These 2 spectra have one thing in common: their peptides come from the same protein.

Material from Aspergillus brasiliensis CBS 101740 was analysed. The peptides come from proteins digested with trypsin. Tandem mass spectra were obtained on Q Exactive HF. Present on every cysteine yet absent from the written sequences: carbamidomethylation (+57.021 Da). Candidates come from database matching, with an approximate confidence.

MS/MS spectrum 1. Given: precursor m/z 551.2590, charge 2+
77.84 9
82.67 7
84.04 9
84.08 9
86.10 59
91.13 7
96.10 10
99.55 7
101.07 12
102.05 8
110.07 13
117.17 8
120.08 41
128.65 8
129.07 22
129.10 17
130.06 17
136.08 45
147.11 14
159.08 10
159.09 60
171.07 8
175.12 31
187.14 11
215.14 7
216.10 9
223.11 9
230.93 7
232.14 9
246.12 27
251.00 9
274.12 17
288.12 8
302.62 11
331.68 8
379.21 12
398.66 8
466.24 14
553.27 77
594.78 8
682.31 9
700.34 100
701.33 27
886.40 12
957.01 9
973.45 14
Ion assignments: 175.12 (y1); 232.14 (y2); 379.21 (y3); 466.24 (y4); 553.27 (y5); 700.34 (y6); 973.45 (y8); 129.07 (b2); 216.10 (b3); 101.07 (a2); 246.12 (int(SW-CO)); 274.12 (int(SW)); 120.08 (F immonium); 159.09 (W immonium)
Best match: GASWFSSFGR (confident)

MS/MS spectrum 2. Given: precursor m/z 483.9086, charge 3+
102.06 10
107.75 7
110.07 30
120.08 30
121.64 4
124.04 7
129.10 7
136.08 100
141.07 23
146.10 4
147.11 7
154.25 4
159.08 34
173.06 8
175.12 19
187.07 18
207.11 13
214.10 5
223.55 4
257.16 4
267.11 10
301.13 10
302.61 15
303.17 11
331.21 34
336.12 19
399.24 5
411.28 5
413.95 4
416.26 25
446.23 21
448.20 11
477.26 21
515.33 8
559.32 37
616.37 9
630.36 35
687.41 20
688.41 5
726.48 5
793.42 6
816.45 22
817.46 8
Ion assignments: 175.12 (y1); 303.17 (y2); 416.26 (y3); 515.33 (y4); 616.37 (y5); 687.41 (y6); 816.45 (y7); 477.26 (y8(2+)); 187.07 (b2); 399.24 (y3-NH3); 159.08 (a2); 267.11 (int(HE)); 301.13 (int(YH)); 448.20 (int(FYH)); 102.06 (E immonium); 110.07 (H immonium); 120.08 (F immonium); 136.08 (Y immonium)
Best match: GEFYHEATVLQR (confident)
Apparently also in the isolation window: GDYAIDVGR (2+), giving 173.06 (b2); 331.21 (y3); 336.12 (b3); 446.23 (y4); 559.32 (y5); 630.36 (y6); 793.42 (y7)

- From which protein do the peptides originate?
  NADH dehydrogenase [ubiquinone] flavoprotein 1, mitochondrial (ASPBRDRAFT_43883, A0A1L9UHB0).

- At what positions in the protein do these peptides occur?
  GEFYHEATVLQR (174-185), GASWFSSFGR (272-281).

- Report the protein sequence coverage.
  22 of its 496 residues (4%).